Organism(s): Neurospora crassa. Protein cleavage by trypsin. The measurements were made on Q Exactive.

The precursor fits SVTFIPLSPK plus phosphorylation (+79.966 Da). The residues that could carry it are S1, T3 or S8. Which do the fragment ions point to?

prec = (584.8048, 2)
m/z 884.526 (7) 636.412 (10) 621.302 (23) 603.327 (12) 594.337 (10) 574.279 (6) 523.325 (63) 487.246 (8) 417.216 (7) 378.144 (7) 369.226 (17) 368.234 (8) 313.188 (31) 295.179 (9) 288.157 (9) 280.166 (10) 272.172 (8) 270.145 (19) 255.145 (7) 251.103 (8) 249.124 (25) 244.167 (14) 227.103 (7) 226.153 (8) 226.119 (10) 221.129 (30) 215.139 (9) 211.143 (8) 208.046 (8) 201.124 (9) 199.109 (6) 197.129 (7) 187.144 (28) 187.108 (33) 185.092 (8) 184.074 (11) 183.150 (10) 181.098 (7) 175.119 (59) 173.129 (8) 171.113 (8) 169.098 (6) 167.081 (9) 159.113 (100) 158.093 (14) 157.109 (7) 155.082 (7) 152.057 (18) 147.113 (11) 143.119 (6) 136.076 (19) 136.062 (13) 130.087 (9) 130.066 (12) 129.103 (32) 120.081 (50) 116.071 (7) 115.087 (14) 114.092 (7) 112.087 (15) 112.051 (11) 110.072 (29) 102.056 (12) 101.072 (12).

The assignment to S8 agrees with b3 at 288.157 and y5 at 621.302, while the assignment to T3 does not. The ion evidence from b2 at 187.108, b3 at 288.157 and y5 at 621.302 matches a modified S8 and not a modification on S1. S8 is the modified position, so the peptide reads SVTFIPLS[+79.9663]PK.

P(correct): 99%
Assigned peaks: 159.11 = a2 | 523.33 = y5-H3PO4 | 120.08 = imm. F | 187.11 = b2 | 129.10 = y1-H2O | 313.19 = y3-H3PO4 | 621.30 = y5 | 270.15 = b3-H2O | 244.17 = y2 | 147.11 = y1 | 636.41 = y6-H3PO4 | 288.16 = b3 | 130.09 = y1-NH3 | 884.53 = y8-H3PO4 | 417.22 = b4-H2O | 378.14 = internal PLS[+79.9663] | 169.10 = b2-H2O